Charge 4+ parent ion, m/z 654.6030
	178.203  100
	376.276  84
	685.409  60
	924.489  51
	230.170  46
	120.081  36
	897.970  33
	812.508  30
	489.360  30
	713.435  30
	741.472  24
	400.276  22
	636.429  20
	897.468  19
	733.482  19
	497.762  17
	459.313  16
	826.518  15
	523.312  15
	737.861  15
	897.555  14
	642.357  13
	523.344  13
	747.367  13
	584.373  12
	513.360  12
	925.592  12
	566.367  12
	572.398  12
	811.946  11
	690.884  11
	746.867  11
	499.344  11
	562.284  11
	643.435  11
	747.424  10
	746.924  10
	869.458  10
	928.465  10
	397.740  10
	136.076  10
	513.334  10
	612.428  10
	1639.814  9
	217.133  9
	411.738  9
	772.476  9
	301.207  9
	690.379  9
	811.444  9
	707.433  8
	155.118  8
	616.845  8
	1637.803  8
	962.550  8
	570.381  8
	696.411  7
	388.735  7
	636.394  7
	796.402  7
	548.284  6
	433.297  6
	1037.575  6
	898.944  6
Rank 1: unassigned
Precursor neutral mass: 2614.383 Da

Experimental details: The biological material was derived from Mus musculus. Conditions of this sample: run type: fraction series; material: liver; genotype: Hlcs floxed; time: 24 h fasted; tmt mix: eGFP-injected control and iCre-injected Hlcs liver knockout; fraction: 12. Protease for the digest: trypsin. Fragment spectra were generated by HCD and measured on Orbitrap Fusion Lumos.